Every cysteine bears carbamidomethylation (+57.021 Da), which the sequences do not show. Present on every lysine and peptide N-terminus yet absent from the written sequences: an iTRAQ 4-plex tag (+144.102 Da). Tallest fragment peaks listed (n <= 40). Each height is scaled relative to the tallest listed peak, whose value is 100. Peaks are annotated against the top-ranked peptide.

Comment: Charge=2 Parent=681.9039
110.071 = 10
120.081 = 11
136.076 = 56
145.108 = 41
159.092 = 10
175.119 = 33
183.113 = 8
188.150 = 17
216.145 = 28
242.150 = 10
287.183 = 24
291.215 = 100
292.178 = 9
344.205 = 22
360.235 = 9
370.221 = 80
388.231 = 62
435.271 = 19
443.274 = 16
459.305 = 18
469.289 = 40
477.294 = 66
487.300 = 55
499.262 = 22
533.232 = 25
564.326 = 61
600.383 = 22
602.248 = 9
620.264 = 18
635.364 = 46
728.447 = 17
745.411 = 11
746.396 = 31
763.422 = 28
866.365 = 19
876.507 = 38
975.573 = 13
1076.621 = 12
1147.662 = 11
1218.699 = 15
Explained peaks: 145.108 -> cleaved tag | 159.092 -> imm. W | 188.150 -> a1 | 216.145 -> b1 | 242.150 -> IQ internal | 287.183 -> b2 | 291.215 -> y1 | 360.235 -> a3 | 370.221 -> b3-H2O | 388.231 -> b3 | 459.305 -> a4 | 469.289 -> b4-H2O | 477.294 -> y2 | 487.300 -> b4 | 564.326 -> y3 | 600.383 -> b5 | 635.364 -> y4 | 728.447 -> b6 | 745.411 -> y5-H2O | 746.396 -> y5-NH3 | 763.422 -> y5 | 876.507 -> y6 | 975.573 -> y7 | 1076.621 -> y8 | 1147.662 -> y9
Proposed peptides:
#1 AATVIQASWK	firm, 99%
Mods: only the fixed ones | Calculated monoisotopic mass: 1361.7911 Da | Precursor error: +1.6 ppm | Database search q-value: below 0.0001 | From protein: IQ domain-containing protein N (Iqcn, A0A1D5RMD1) | Position in protein: 86-95 | Protein's organism: Mus musculus | Order taken from the database: none

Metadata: Sample source (organism): Mus musculus. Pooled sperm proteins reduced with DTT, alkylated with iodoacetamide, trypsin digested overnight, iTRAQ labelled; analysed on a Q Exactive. Conditions of this sample: material: sperm; itraq mix: Cmtm4 knockout and wild type. Protease: trypsin. The measurements were made on Q Exactive.